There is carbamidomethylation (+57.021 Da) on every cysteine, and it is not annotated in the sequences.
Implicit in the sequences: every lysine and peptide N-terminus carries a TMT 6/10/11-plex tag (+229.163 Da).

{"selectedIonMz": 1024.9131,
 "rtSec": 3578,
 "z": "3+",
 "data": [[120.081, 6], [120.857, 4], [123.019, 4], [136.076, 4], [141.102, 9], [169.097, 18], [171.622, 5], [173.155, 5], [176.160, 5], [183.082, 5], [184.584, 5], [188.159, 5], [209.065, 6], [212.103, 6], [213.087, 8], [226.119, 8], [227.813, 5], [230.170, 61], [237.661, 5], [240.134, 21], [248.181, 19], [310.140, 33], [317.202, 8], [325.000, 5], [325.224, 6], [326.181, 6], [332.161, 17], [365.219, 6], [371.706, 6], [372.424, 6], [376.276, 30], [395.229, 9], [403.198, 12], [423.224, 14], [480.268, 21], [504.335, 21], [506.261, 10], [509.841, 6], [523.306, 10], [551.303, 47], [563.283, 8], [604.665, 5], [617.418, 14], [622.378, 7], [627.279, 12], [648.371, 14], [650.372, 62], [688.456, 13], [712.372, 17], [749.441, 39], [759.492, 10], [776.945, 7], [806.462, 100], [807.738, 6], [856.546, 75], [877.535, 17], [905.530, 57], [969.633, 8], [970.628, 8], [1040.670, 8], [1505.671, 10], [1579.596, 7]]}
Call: SYAVVGVPPDIM(+15.99)GIGPAYAIPAALQK
Match probability: 99%
Mods: oxidation on M12; Calculated monoisotopic mass: 3071.7135 Da; Neutral mass: 3071.717 Da; Order not shown by the fragments: P8-Y18
Matched peaks: 136.08 immonium Y, 141.10 PA-CO internal, 169.10 PA internal, 213.09 PD internal, 226.12 GPA internal, 230.17 intact tag, 240.13 PAA internal, 310.14 PPD internal, 317.20 b1, 332.16 PAY internal, 376.28 y1, 403.20 PAYA internal, 423.22 PPDI internal, 480.27 b2, 504.34 y2, 523.31 a3, 551.30 b3, 617.42 y3, 622.38 a4, 627.28 PPDIM(+15.99)G internal, 650.37 b4, 688.46 y4, 749.44 b5, 759.49 y5, 806.46 b6, 856.55 y6, 877.54 a7, 905.53 b7, 969.63 y7, 970.63 y7 13C, 1040.67 y8

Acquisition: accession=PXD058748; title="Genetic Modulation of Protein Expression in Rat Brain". The sample derives from Rattus norvegicus. Recorded for this sample: material: whole brain. Digestion was done with trypsin. The measurements used Orbitrap Fusion as the mass spectrometer and HCD for fragmentation.